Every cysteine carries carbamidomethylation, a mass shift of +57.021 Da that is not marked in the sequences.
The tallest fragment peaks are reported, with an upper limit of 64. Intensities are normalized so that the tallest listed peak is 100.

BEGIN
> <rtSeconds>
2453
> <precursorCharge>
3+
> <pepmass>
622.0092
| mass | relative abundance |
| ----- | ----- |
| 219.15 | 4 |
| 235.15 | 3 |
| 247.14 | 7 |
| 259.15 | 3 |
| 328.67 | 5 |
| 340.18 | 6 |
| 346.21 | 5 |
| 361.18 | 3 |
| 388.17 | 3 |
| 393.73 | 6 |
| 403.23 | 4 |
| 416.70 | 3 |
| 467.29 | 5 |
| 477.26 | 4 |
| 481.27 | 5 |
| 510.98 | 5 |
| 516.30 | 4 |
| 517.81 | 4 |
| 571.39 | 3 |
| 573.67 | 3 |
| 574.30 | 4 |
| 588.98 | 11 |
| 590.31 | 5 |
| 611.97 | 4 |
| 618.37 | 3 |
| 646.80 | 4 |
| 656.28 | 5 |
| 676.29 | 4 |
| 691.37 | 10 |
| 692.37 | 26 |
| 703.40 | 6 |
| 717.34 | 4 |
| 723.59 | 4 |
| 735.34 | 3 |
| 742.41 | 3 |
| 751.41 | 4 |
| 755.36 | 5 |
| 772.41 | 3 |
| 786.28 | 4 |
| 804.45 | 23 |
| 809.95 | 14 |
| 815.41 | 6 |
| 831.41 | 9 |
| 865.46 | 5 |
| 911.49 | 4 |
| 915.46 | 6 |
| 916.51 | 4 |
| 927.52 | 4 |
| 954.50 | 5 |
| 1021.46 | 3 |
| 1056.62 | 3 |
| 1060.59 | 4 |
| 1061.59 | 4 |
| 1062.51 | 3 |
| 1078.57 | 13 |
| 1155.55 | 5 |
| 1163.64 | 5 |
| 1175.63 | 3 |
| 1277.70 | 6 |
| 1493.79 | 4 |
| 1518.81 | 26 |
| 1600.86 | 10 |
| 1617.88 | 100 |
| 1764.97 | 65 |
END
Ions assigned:
y5 590.31
y6 691.37
y7 804.45
y13 1518.81
y14 1617.88
y15 1764.97
b2 247.14
b3 346.21
b9 1060.59
y13-NH3++ 751.41
y14-NH3 1600.86
a2 219.15
internal-FVN 361.18
b9 13C 1061.59
Leading candidate: VFVNDKPLFLTNEISK (confidence 90%)
Chemical formula: C87H138N20O25 | Theoretical neutral mass: 1863.0142 Da | Error: -4.5 ppm | Explained intensity: 51% | From protein: 8-oxo-dGTP pyrophosphatase MutT, NUDIX family (SAMN05444388_105352, A0A1M5PFA8) | Protein positions: 4-19 | Protein's organism: Flavobacterium johnsoniae | Observed mass: 1863.006 Da

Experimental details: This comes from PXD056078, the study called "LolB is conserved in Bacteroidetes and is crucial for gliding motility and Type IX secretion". Material from Flavobacterium johnsoniae was analysed. Digestion of the proteins employed trypsin. Recorded on timsTOF Pro.